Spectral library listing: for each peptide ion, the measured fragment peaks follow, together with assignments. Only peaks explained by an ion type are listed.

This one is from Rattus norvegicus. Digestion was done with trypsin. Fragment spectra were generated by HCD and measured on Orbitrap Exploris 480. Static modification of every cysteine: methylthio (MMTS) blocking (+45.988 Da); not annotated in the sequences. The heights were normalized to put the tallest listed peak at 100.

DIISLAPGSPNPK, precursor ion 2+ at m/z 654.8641
129.102 3 y1-H2O
130.086 2 y1-NH3
147.113 5 y1
155.081 6 internal PG
201.123 37 a2
226.118 5 internal APG
229.118 35 b2
244.165 6 y2
272.161 2 internal SLA
314.207 4 a3
324.192 2 b3-H2O
342.203 11 b3
348.687 5 y7²⁺
384.206 3 y8²⁺
385.247 3 internal ISLA
411.224 26 b4-H2O
429.235 11 b4
438.236 2 y4-NH3
453.210 7 internal PGSPN
455.261 13 y4
595.347 2 b6-H2O
599.316 4 y6
613.356 3 b6
678.358 5 y7-H2O
696.367 100 y7
749.396 4 y8-H2O
767.404 48 y8
880.489 13 y9
949.502 2 y10-H2O
967.511 40 y10
1080.602 6 y11
Posterior probability: 99%

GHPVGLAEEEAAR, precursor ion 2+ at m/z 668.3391
110.071 100 immonium H
167.093 9 a2
175.119 2 y1
195.088 35 b2
292.142 2 b3
391.208 2 b4
571.297 13 y11²⁺
704.317 2 y6
775.366 4 y7
945.465 13 y9
1044.544 4 y10
1141.585 42 y11
Posterior probability: 99%